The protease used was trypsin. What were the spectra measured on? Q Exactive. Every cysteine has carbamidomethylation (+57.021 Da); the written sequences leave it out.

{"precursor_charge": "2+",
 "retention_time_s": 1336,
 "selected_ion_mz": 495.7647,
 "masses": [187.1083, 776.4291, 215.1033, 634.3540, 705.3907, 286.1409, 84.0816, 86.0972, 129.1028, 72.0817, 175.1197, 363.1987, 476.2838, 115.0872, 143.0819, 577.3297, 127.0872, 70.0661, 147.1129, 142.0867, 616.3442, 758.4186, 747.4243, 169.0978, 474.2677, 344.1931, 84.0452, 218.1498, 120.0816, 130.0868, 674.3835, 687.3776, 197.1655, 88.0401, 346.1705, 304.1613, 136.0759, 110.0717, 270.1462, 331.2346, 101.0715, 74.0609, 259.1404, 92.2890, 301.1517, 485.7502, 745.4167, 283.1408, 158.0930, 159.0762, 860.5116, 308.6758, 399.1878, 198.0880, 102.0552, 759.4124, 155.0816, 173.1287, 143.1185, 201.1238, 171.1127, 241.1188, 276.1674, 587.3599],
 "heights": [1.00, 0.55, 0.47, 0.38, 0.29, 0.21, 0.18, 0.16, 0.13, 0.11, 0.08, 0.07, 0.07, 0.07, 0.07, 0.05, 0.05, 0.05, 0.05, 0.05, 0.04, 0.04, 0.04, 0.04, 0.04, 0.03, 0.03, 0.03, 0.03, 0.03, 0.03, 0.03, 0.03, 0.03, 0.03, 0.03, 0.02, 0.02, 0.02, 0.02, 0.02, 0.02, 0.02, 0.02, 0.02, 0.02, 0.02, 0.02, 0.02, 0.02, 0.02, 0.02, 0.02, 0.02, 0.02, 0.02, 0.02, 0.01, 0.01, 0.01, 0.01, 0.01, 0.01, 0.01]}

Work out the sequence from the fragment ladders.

The precursor has m/z 495.7647 and charge 2+, which gives a neutral mass of 989.515 Da.

Stepping through the y ions from the C-terminus, beginning from water plus a proton (19.018):
y1 175.1197: +156.1019 = R
y2 276.1674: +101.0477 = T
y3 363.1987: +87.0313 = S
y4 476.2838: +113.0851 = L/I
y5 577.3297: +101.0459 = T
y6 634.3540: +57.0243 = G
y7 705.3907: +71.0367 = A
y8 776.4291: +71.0384 = A
Whole peptide (MH+) minus the last y ion: 214.09 = a gap consistent with D + V

Starting from a proton (1.007), the b series reads from the N-terminus:
b2 215.1033: +214.0960 = a gap consistent with D + V
b3 286.1409: +71.0376 = A

Sequence with mass gaps: <gap 214.0960>AAGTLSTR. Mass does not tell L from I, so L stands for either.

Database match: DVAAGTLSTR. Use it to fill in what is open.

Gap 214.0960 -> DV (214.095)
Its calculated mass is 989.514 Da, and the precursor gives 989.515.

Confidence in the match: near certain
Assigned peaks: {"a2": 187.1083, "y8": 776.4291, "b2": 215.1033, "y6": 634.3540, "y7": 705.3907, "b3": 286.1409, "imm. L/I": 86.0972, "imm. V": 72.0817, "y1": 175.1197, "y3": 363.1987, "y4": 476.2838, "int. AA-CO": 115.0872, "int. AA": 143.0819, "y5": 577.3297, "y6-H2O": 616.3442, "y8-H2O": 758.4186, "y7-H2O^2": 344.1931, "y7-H2O": 687.3776, "a1": 88.0401, "y3-NH3": 346.1705, "imm. T": 74.0609, "y2-NH3": 259.1404, "int. AAGT": 301.1517, "y1-NH3": 158.0930, "int. GT": 159.0762, "y6-H2O^2": 308.6758, "int. LS-CO": 173.1287, "int. VA-CO": 143.1185, "int. LS": 201.1238, "int. VA": 171.1127, "y2": 276.1674}